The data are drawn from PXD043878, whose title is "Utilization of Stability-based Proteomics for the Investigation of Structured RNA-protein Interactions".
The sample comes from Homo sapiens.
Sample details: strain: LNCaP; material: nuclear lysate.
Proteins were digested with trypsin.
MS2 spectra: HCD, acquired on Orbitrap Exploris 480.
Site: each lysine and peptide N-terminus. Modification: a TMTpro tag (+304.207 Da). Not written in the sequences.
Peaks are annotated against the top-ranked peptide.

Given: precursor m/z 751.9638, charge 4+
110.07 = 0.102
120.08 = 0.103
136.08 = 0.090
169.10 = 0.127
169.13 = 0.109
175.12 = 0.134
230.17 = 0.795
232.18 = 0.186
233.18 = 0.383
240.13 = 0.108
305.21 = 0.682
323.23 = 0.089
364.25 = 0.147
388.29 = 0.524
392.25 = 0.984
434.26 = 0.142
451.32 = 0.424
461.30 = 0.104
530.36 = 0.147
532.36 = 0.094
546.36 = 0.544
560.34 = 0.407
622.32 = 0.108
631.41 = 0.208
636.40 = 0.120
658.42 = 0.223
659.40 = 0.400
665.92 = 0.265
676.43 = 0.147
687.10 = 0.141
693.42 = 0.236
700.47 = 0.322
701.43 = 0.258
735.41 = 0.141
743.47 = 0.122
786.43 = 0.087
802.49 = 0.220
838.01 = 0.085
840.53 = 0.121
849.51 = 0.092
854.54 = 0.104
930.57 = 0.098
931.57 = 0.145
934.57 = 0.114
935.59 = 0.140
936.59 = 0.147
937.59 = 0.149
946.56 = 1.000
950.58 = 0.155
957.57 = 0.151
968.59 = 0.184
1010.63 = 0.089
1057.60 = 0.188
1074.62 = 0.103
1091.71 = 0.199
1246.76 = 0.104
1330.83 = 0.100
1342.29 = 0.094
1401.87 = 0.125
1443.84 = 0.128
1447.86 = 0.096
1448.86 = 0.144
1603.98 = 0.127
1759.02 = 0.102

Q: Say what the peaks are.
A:
451.32	y1 +K
636.40	y3 +GQ
693.42	y4 +G
849.51	y6 +VG
946.56	y7 +P
1074.62	y8 +Q
1603.98	y10 +PK
802.49	y10 2+
838.01	y11 2+ +A
957.57	y14 2+ +PAA
392.25	b1 +S
560.34	b3 +PA
659.40	b4 +V
1091.71	b5 +K
546.36	b5 2+
1330.83	b8 +PAA
665.92	b8 2+
1401.87	b9 +A
701.43	b9 2+
687.10	b12 3+ +PKQ
1057.60	y8-NH3
364.25	a1
461.30	a2
631.41	a4
169.10	int. PA
240.13	int. PAA
530.36	int. KP
658.42	int. PKQ
700.47	int. PAVK
840.53	int. PAAAPK
854.54	int. PKQPV
305.21	intact tag

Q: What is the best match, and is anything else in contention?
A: SPAVKPAAAPKQPVGGGQK
ID confidence: 0.99

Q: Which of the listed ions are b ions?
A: b1, b3, b4, b5, b8, b9 and b12.

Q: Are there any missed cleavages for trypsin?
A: 1, C-terminal to K11.

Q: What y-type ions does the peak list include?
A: y1, y3, y4, y6, y7, y8, y10, y11 and y14.